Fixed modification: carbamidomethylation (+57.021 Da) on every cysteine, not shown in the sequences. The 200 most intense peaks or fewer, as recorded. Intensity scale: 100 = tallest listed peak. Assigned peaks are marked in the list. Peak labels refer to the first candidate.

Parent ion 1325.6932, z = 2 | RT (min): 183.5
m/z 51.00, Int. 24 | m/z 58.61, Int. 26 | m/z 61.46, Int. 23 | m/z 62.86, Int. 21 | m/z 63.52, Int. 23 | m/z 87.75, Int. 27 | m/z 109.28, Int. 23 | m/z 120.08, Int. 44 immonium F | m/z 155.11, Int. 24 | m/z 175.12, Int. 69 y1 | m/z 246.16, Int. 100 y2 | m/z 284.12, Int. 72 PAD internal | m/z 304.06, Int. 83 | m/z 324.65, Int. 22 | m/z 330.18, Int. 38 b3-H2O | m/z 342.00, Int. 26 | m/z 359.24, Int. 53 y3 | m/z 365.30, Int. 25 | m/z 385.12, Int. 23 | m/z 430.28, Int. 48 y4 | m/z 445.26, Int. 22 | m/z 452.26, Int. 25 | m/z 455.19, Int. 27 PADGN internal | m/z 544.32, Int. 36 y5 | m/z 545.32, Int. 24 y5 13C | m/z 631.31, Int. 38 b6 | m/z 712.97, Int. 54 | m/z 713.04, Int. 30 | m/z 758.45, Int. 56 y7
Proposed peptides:
  VTFPADGNTVTDSVDIFLTLNALAR - strong
PTMs: none | Elemental formula: C118H188N30O39 | Calculated monoisotopic mass: 2649.3650 Da | Mass error: +2.6 ppm | Matched intensity: 55% | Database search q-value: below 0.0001 | Precursor neutral mass: 2649.372 Da | Residues whose order the peaks leave open: V1-D6, G7-L18, T19-L20

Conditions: The analysed material came from Cryptococcus neoformans VNI. Recorded for this sample: strain: clinical isolate 2807 (VNI); material: cytoplasmic protein extract of yeast cells; medium: minimal medium. Cleavage enzyme: trypsin. For these measurements the instrument was Q Exactive HF.